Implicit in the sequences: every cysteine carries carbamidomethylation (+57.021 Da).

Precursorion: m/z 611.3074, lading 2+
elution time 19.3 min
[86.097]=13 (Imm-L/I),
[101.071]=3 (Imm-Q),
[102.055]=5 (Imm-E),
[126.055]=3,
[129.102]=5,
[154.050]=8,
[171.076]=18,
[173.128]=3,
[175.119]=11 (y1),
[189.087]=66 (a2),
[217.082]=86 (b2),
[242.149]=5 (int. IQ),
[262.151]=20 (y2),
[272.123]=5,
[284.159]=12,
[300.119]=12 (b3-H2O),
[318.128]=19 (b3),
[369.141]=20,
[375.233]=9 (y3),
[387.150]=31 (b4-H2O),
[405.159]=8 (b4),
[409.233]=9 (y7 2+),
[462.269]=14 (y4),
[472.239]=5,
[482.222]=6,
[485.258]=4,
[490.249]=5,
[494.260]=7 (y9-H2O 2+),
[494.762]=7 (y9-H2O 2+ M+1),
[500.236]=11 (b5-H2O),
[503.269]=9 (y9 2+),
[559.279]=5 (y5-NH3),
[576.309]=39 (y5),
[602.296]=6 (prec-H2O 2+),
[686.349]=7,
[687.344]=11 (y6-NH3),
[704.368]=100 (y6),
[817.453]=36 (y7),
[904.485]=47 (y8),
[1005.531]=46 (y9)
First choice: SETSIQNSISR
Confidence: almost certain
Molecular formula: C48H84N16O21
Bonds covered: 9 of 10
Protein match: 3-hydroxyacyl-CoA dehydrogenase (PSYICH_LOCUS1880, A0A9P0CG67)
Taxon: Psylliodes chrysocephalus
Measured neutral mass: 1220.600 Da
Order not shown by the fragments: S1-E2

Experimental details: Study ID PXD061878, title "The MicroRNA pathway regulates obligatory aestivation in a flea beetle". Source species: Psylliodes chrysocephalus. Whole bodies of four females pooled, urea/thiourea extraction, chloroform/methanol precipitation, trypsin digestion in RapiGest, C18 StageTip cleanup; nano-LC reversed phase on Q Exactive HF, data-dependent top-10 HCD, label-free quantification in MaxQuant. Experimental condition: material: whole body, adult females (pool of 4). The peptides result from digestion with trypsin. Tandem mass spectra were obtained by HCD.